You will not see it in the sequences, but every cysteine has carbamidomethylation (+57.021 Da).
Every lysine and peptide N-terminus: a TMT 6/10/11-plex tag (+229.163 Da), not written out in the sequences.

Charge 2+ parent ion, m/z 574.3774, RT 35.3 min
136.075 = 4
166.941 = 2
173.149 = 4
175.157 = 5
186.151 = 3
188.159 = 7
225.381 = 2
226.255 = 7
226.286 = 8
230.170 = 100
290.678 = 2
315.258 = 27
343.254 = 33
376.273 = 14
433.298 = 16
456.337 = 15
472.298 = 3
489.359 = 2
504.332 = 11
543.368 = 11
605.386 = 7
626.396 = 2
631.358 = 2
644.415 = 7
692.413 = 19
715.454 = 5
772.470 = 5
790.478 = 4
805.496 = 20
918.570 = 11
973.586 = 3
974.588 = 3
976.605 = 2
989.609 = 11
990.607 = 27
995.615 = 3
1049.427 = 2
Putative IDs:
  ILSTAGK (99%)
Modified residues: only the fixed ones | Elemental formula: C46[13C]8H96N10[15N]2O14 | Calculated monoisotopic mass: 1146.7378 Da | Precursor error: +2.1 ppm | Backbone bonds with an ion: 6 of 6 | Source protein: Conserved oligomeric Golgi complex subunit 7 (COG7, P83436) | Residues: 493-499 | Order taken from the database: none
Peak annotations:
230.170 → tag ion
315.258 → a1
343.254 → b1
376.273 → y1
433.298 → y2
456.337 → b2
504.332 → y3
543.368 → b3
605.386 → y4
644.415 → b4
692.413 → y5
715.454 → b5
772.470 → b6
805.496 → y6

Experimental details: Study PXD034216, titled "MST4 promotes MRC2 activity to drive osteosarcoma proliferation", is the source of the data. Species: Homo sapiens. The sample: strain: SaOS-2; material: osteosarcoma cells; tmt mix: MST4 overexpression and empty vector control, three replicates each. Protease used: trypsin. The measurements used Orbitrap Fusion as the mass spectrometer and HCD for fragmentation.